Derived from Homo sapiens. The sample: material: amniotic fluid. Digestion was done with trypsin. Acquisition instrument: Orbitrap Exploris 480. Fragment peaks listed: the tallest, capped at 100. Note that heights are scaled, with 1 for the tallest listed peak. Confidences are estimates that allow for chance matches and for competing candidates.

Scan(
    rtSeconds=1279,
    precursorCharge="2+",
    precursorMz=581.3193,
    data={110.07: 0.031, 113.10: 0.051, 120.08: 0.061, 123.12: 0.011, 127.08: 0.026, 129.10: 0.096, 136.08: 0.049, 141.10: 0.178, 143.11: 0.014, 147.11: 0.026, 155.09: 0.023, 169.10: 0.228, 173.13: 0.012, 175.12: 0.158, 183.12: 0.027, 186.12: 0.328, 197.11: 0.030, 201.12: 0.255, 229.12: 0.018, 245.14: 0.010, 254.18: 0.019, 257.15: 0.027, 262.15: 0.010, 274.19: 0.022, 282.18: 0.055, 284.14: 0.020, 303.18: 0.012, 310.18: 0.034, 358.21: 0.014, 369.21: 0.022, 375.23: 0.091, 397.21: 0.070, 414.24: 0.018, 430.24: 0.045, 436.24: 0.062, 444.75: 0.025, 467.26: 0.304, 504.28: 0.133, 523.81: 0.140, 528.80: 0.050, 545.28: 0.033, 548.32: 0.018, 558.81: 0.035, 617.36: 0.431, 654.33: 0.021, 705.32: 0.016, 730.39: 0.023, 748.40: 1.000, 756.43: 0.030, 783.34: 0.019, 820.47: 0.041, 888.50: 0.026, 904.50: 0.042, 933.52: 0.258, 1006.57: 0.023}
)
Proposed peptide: DLK(+57.02)MLETVR - 0.90
Modified residues: carbamidomethylation on K3 | Molecular formula: C49H88N14O16S | Monoisotopic mass: 1160.6223 Da | Error: +1.5 ppm | Bonds covered: 8 of 8 | Protein's organism: Homo sapiens
Interpreted peaks:
  748.40 y6
  617.36 y5
  467.26 y7²⁺
  933.52 y7
  201.12 a2
  175.12 y1
  523.81 y8²⁺
  504.28 y4
  375.23 y3
  397.21 b3-NH3
  545.28 b4
  730.39 y6-H2O
  274.19 y2
  414.24 b3
  229.12 b2
  358.21 y3-NH3